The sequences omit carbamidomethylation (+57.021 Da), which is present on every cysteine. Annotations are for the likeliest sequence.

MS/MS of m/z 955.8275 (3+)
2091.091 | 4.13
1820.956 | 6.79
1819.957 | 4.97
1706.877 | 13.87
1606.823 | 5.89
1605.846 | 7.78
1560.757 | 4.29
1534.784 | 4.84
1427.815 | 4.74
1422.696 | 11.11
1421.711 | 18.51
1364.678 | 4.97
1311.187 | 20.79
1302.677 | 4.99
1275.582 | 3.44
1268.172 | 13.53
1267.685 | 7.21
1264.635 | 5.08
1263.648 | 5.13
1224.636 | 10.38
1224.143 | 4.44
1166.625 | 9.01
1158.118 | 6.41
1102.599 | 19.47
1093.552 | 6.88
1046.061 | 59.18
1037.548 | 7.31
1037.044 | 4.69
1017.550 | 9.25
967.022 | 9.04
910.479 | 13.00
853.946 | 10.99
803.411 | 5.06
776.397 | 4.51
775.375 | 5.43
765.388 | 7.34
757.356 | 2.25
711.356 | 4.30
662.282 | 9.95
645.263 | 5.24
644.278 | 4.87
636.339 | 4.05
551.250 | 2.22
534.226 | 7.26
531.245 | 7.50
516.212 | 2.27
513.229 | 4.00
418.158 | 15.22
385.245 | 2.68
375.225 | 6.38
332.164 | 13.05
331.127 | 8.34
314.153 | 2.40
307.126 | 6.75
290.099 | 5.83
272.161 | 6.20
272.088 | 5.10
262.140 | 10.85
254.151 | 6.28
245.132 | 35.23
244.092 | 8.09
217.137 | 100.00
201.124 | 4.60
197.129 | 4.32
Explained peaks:
262.140  y(2)
375.225  y(3)
636.339  y(5)
765.388  y(6)
1263.648  y(11)
1364.678  y(12)
1421.711  y(13)
711.356  y(13)++
1534.784  y(14)
1605.846  y(15)
803.411  y(15)++
1706.877  y(16)
853.946  y(16)++
1819.957  y(17)
910.479  y(17)++
967.022  y(18)++
1017.550  y(19)++
2091.091  y(20)
1046.061  y(20)++
1102.599  y(21)++
1166.625  y(22)++
1224.143  y(23)++
1311.187  y(25)++
245.132  b(2)
332.164  b(3)
534.226  b(5)
662.282  b(6)
775.375  b(7)
1302.677  b(25)++
1037.044  y(20)-H2O++
1037.548  y(20)-NH3++
1158.118  y(22)-NH3++
314.153  b(3)-H2O
516.212  b(5)-H2O
644.278  b(6)-H2O
645.263  b(6)-NH3
757.356  b(7)-H2O
217.137  a(2)
201.124  int. LS
244.092  int. DQ
254.151  int. IGT-H2O
272.088  int. SSD-H2O
272.161  int. IGT
290.099  int. SSD
331.127  int. SDQ
385.245  int. IGTL
418.158  int. SSDQ
1224.636  y(23)++ isotope
1820.956  y(17) isotope
Peptide matches:
1. MLSSDQIGTLITALGTGIGRDEFNLDK (confidence 0.99)
Elemental formula: C123H205N33O43S
Precursor mass error: +0.6 ppm
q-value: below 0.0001
Neutral mass: 2864.461 Da
Order not fixed by the main ion series: M1-L2, G17-D21, F23-N24, D26-K27

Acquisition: Sample from Paracoccus denitrificans PD1222. Sample conditions: strain: PD1222; material: cells; time: mid-exponential phase; extract: SDS lysate, tryptic peptides (SP3). Enzymatic digestion was performed using trypsin. Acquired on Q Exactive.